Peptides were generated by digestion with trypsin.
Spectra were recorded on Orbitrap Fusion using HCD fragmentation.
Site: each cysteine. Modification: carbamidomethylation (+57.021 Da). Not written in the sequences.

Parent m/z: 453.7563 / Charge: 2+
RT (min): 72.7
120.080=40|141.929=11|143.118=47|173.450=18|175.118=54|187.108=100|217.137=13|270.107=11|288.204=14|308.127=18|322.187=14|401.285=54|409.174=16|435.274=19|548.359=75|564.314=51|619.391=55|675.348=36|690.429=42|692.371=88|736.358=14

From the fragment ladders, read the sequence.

At charge 2+, a precursor m/z of 453.7563 gives a neutral mass of 905.498 Da.

y-ion series, C-terminus onward, starting at 19.018 (water plus a proton):
y1 175.118: +156.100 = R
y2 288.204: +113.086 = L/I
y3 401.285: +113.081 = L/I
y4 548.359: +147.074 = F
y5 619.391: +71.032 = A
y6 690.429: +71.038 = A
Final y -> MH+: 216.08 = possibly D + T, or E + S (order not shown)

Combined: <gap 216.08>AAFLLR. These steps give only the mass of each gap. Read L as L or I.

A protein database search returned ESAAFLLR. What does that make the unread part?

216.08 = ES (calculated 216.075)
The peptide's calculated mass is 905.497 Da.

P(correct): 0.99
Fragment assignments:
- immonium F, 120.080
- y1, 175.118
- b3-H2O, 270.107
- y2, 288.204
- y3, 401.285
- y4, 548.359
- y5, 619.391
- y6, 690.429